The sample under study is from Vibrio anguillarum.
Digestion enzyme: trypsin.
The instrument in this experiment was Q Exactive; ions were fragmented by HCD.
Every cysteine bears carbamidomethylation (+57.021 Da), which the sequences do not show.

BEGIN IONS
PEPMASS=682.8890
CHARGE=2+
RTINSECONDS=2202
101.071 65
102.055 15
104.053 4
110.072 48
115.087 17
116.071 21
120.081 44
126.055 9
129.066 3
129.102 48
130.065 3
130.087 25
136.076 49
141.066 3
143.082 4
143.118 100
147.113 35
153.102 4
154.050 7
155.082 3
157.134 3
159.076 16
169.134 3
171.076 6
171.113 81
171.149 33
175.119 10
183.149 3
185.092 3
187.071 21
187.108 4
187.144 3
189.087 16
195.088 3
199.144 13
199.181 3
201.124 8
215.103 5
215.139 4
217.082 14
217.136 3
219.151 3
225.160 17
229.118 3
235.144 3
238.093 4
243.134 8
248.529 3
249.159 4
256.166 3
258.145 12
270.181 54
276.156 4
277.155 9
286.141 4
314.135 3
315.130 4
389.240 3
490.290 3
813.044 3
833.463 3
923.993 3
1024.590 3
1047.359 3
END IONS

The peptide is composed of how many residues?
12 residues.

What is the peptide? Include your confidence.
- GIVVYLETTIEK, probability 99%

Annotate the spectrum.
- imm E, 102.055
- y_1-H2O, 129.102
- y_1-NH3, 130.087
- imm Y, 136.076
- a_2, 143.118
- y_1, 147.113
- b_2-H2O, 153.102
- b_2, 171.113
- internal VV-CO, 171.149
- internal TI-CO, 187.144
- internal VV, 199.144
- internal TI, 215.139
- internal LE, 243.134
- internal YL-CO, 249.159
- y_2-H2O, 258.145
- b_3, 270.181
- y_2, 276.156
- internal YL, 277.155
- y_3, 389.240
- y_4, 490.290
- y_7, 833.463

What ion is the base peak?
The ion observed at m/z 143.118 is a_2. It represents the first 2 residues (GI), charge 1+, minus CO.